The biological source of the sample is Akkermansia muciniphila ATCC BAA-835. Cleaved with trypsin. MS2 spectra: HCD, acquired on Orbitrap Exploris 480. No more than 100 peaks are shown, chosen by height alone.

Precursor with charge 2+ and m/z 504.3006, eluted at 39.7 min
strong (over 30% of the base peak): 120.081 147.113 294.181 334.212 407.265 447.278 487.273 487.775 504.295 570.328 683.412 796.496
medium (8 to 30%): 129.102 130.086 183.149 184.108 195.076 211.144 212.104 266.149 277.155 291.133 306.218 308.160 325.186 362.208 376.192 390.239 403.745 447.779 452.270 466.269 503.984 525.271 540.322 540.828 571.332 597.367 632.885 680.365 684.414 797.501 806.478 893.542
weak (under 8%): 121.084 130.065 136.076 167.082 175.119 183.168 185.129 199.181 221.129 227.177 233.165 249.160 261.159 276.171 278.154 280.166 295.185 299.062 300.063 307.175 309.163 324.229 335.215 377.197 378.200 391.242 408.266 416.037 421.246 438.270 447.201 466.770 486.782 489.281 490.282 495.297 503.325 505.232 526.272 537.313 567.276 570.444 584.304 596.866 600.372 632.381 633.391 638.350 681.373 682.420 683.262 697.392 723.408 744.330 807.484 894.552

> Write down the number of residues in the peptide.
Peptide length = 8 residues.

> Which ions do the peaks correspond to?
147.11 is y(1) +K | 294.18 is y(2) +F | 407.27 is y(3) +L | 570.33 is y(4) +Y | 683.41 is y(5) +L | 796.50 is y(6) +I | 893.54 is y(7) +P | 447.28 is y(7)(2+) | 212.10 is b(2) +NP | 325.19 is b(3) +I | 438.27 is b(4) +L | 129.10 is y(1)-H2O | 130.09 is y(1)-NH3 | 276.17 is y(2)-H2O | 277.16 is y(2)-NH3 | 390.24 is y(3)-NH3 | 195.08 is b(2)-NH3 | 307.18 is b(3)-H2O | 308.16 is b(3)-NH3 | 421.25 is b(4)-NH3 | 584.30 is b(5)-NH3 | 697.39 is b(6)-NH3 | 184.11 is a(2) | 495.30 is precursor-H2O(2+) | 183.15 is int(PI-CO) | 199.18 is int(IL-CO) | 211.14 is int(PI) | 227.18 is int(IL) | 233.17 is int(LF-CO) | 261.16 is int(LF) | 324.23 is int(PIL) | 503.33 is int(ILYL) | 600.37 is int(PILYL) | 120.08 is F immonium | 136.08 is Y immonium | 121.08 is F immonium+i | 295.19 is y(2)+i | 309.16 is b(3)-NH3+i | 391.24 is y(3)-NH3+i | 408.27 is y(3)+i | 447.78 is y(7)(2+)+i | 571.33 is y(4)+i | 684.41 is y(5)+i | 797.50 is y(6)+i | 894.55 is y(7)+i

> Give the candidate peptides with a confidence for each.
{"NPILYLFK": "firm, 99%"}